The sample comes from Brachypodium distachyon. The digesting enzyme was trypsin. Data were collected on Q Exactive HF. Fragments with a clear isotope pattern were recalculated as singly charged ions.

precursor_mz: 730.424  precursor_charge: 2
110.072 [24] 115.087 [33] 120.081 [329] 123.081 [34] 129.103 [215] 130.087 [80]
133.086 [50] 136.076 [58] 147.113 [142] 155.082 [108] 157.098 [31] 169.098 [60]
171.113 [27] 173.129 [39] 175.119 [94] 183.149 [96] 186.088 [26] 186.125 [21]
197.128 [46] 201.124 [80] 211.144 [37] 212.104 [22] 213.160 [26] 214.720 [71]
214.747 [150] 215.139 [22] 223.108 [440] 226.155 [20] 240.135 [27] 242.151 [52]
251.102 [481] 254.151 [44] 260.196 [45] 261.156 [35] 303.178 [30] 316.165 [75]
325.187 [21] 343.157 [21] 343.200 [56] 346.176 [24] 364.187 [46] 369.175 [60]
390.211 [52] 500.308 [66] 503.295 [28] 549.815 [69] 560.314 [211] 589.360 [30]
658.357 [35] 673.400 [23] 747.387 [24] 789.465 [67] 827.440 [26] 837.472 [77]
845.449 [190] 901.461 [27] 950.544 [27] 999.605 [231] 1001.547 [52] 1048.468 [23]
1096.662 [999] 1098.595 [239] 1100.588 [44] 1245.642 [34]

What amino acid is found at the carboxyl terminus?
K = lysine.

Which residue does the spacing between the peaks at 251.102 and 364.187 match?
The gap comes to 113.085. The residue that fits is leucine or isoleucine (L/I), residue mass 113.084.

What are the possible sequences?
SYLPPLTVESLLK, probability 0.99

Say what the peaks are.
[(129.103, "y1-H2O"), (130.087, "y1-NH3"), (136.076, "Imm-Y"), (147.113, "y1"), (173.129, "internal TV-CO"), (183.149, "internal LP-CO"), (197.128, "internal LT-H2O"), (201.124, "internal TV"), (211.144, "internal LP"), (215.139, "internal LT"), (223.108, "a2"), (251.102, "b2"), (260.196, "y2"), (346.176, "b3-H2O"), (364.187, "b3"), (500.308, "y9++"), (589.360, "y5"), (789.465, "y7"), (999.605, "y9"), (1096.662, "y10")]

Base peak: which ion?
m/z 1096.662 is y10: the last 10 residues (PPLTVESLLK), charge 1+.

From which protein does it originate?
Ribulose bisphosphate carboxylase small subunit, chloroplastic (LOC100845819, I1I3X4), residues 63 to 75; the same sequence is also encoded elsewhere (other genes: 1).

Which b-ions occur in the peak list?
b2 and b3.